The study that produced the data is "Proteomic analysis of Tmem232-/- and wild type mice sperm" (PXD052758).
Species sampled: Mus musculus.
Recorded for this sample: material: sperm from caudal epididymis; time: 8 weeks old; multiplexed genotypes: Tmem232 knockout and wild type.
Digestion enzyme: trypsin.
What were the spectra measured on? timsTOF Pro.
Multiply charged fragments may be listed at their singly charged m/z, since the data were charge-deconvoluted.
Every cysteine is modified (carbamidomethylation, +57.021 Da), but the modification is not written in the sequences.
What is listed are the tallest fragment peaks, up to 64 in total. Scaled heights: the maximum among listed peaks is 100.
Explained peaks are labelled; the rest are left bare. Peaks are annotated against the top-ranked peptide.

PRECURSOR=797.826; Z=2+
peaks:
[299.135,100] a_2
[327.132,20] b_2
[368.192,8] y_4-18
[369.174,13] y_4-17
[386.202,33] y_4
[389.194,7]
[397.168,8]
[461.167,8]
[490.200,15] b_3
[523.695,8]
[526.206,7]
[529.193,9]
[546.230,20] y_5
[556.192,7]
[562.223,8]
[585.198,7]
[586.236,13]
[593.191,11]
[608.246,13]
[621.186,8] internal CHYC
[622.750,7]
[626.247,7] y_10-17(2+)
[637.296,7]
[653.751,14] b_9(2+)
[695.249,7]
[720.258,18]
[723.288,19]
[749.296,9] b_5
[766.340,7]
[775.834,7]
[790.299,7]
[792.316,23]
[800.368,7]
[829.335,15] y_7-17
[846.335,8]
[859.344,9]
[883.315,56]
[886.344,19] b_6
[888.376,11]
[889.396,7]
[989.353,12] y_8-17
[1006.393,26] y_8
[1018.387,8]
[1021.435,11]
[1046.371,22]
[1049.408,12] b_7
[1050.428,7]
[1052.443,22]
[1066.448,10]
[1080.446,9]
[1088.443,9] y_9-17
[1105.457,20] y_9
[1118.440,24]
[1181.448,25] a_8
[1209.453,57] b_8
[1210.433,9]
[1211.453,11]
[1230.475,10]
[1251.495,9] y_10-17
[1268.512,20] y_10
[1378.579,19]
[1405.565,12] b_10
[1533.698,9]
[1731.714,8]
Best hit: YYYVCHYCPVGN - confident
Modifications: only the fixed ones
Formula: C73H95N17O20S2
Calculated mass: 1593.6381 Da
Bond coverage: 9 of 11
Taxon: Mus musculus
Precursor neutral mass: 1593.637 Da
Peptide ends: one end was not made by the enzyme
Order not shown by the fragments: G11-N12